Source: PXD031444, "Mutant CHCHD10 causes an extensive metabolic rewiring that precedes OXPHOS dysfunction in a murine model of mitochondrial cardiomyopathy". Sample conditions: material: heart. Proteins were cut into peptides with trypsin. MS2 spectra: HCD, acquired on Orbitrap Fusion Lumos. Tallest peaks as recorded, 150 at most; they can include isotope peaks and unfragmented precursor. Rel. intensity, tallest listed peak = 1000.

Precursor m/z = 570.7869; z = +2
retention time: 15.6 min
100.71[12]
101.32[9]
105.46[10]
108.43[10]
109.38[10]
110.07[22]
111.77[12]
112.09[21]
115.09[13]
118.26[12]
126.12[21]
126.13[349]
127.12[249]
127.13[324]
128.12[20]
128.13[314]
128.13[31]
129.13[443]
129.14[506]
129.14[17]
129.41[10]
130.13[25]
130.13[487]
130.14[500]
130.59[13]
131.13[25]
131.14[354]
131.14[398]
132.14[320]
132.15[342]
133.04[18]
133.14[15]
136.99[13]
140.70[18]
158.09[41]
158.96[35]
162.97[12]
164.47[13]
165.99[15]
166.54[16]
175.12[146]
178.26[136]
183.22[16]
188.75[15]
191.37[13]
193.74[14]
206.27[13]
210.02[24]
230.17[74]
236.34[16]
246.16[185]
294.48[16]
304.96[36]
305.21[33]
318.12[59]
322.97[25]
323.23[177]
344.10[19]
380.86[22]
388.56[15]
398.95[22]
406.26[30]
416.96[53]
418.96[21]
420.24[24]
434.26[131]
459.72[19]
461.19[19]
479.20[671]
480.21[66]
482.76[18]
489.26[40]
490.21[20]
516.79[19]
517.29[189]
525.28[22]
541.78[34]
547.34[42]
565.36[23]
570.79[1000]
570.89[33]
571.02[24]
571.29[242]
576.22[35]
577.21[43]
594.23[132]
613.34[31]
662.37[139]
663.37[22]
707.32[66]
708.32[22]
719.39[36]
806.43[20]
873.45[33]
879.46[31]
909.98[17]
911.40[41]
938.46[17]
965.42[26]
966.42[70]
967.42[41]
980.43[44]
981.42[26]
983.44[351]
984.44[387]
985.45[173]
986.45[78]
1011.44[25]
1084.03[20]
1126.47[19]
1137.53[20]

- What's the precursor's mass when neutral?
  First m/z − 1.00728, then × 2: 1139.559 Da.

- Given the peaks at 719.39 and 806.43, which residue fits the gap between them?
  The spacing comes out at 87.04. That corresponds to serine (S), residue mass 87.03.

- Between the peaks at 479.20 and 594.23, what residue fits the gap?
  The interval measures 115.03 and matches aspartate (D), residue mass 115.03.

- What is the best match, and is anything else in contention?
  1) [TMTpro]-ELDGSC[Carbamidomethyl]R (99%)

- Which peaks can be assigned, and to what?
  570.79 -> prec²⁺, 479.20 -> y_4, 129.14 -> reporter, 130.14 -> reporter, 130.13 -> reporter, 129.13 -> reporter, 131.14 -> reporter, 131.14 -> reporter, 126.13 -> reporter, 132.15 -> reporter, 127.13 -> reporter, 132.14 -> reporter, 128.13 -> reporter, 127.12 -> reporter, 571.29 -> prec²⁺ iso1, 175.12 -> y_1, 662.37 -> b_3, 594.23 -> y_5, 434.26 -> b_1, 707.32 -> y_6, 480.21 -> y_4 iso1, 318.12 -> y_2-NH3, 577.21 -> y_5-NH3, 547.34 -> b_2, 158.09 -> y_1-NH3, 719.39 -> b_4, 576.22 -> y_5-H2O, 305.21 -> tag ion, 128.13 -> reporter, 406.26 -> a_1, 130.13 -> reporter, 131.13 -> reporter, 663.37 -> b_3 iso1, 708.32 -> y_6 iso1, 112.09 -> imm(R-NH3), 126.12 -> reporter, 128.12 -> reporter, 806.43 -> b_5, 461.19 -> y_4-H2O, 133.04 -> imm(C(cam)), 129.14 -> reporter, 133.14 -> reporter

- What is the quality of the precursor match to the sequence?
  Calculated m/z 570.7856 implies an error of +2.4 ppm.

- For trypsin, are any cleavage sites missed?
  The peptide contains none.

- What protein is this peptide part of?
  Dipeptidase 1 (Dpep1, P31428), residues 372 to 378.